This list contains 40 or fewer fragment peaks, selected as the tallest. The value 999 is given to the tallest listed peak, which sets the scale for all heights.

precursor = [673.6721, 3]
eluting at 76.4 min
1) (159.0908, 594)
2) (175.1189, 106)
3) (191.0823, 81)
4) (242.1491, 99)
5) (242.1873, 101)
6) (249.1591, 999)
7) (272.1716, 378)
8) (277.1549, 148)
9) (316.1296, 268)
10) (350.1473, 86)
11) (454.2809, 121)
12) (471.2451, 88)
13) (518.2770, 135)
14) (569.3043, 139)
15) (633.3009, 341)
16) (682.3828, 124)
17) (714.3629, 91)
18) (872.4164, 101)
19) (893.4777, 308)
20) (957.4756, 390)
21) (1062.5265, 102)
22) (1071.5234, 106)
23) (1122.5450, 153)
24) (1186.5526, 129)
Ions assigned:
159.0908: immonium W
175.1189: y1
242.1873: int(LK)
249.1591: a2
272.1716: y2
277.1549: b2
316.1296: int(WE)
350.1473: int(YW)
518.2770: y4
569.3043: y5-CH4SO
633.3009: y5
714.3629: y12²⁺
893.4777: y8-CH4SO
957.4756: y8
1062.5265: b8
1071.5234: y9
1186.5526: y10
Candidate sequences: {"LYWELKDNPNLDM(ox)VPR": 0.99}
Mods: oxidation on M13
Elemental formula: C91H139N23O27S
Precursor error: +0.7 ppm
Backbone bonds with an ion: 9 of 15
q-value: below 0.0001
From protein: Alpha-1,4 glucan phosphorylase (IGS65_001035, A0AAX1K3M9)
Position in protein: 554-569
Protein's organism: Streptococcus mutans
Order taken from the database: L1-Y2, W3-E4, L5-K6, P9-L11, M13-V14

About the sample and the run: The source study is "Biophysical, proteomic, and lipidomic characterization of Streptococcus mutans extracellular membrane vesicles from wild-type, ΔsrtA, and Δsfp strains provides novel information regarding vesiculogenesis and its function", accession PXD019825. This sample is of Streptococcus mutans serotype C origin. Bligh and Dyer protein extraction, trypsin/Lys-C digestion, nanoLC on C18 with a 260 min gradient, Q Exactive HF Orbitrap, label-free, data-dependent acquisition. Sample details: material: cytoplasmic membrane; medium: Terleckyj defined medium; genotype: sfp deletion. The digest was prepared with trypsin. Mass spectrometer used: Q Exactive HF.